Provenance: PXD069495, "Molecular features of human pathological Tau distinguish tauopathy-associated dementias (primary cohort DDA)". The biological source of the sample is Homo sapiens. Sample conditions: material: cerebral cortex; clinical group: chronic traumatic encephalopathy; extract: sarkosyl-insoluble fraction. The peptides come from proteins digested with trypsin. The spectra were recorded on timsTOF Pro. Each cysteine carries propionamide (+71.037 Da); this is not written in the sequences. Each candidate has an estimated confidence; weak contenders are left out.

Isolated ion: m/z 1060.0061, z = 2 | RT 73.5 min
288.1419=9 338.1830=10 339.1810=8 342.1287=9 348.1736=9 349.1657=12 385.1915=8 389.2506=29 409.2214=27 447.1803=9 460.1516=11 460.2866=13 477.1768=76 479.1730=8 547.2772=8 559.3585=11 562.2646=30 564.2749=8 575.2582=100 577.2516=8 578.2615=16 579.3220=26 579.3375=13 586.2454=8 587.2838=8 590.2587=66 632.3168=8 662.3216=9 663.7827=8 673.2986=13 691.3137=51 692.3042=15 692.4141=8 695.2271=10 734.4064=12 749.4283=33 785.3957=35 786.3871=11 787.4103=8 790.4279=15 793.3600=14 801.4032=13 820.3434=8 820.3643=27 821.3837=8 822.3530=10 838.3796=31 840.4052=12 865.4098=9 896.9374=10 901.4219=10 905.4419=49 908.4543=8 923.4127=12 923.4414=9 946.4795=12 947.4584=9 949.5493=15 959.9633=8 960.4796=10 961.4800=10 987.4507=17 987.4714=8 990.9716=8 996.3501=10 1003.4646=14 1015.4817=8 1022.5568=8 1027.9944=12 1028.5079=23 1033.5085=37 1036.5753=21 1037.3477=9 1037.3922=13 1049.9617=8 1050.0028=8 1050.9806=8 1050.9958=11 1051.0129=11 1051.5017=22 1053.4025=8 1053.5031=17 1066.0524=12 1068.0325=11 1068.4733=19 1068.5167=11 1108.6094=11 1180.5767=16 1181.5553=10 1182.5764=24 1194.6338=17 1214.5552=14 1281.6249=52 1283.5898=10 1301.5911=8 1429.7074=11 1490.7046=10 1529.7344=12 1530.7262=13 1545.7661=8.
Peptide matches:
- NSQM[Oxidation]ITFTFQN[Deamidated]GCVATLR (99%)
Elemental formula: C90H143N25O30S2
Calculated mass: 2117.9874 Da
Intensity explained: 40%
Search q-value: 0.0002
Protein: Glucose 1,6-bisphosphate synthase (PGM2L1, Q6PCE3)
Protein positions: 551-568
Organism: Homo sapiens
Observed mass: 2117.998 Da
Stretches of unproven order: N1-M4, G12-C13, T16-R18
Fragment matches: 389.2506 y3; 460.1516 b4-NH3; 460.2866 y4; 477.1768 b4; 559.3585 y5; 562.2646 a5; 590.2587 b5; 632.3168 y11-H2O++; 673.2986 b6-H2O; 691.3137 b6; 790.4279 y7; 820.3643 b7-H2O; 838.3796 b7; 905.4419 y8; 1015.4817 y9-H2O; 1027.9944 parent-CH4SO++; 1033.5085 y9; 1050.9958 parent-H2O++; 1051.5017 parent-NH3++; 1068.4733 b9-H2O; 1180.5767 y10; 1214.5552 b10; 1281.6249 y11; 1529.7344 y13; 1530.7262 y13 iso1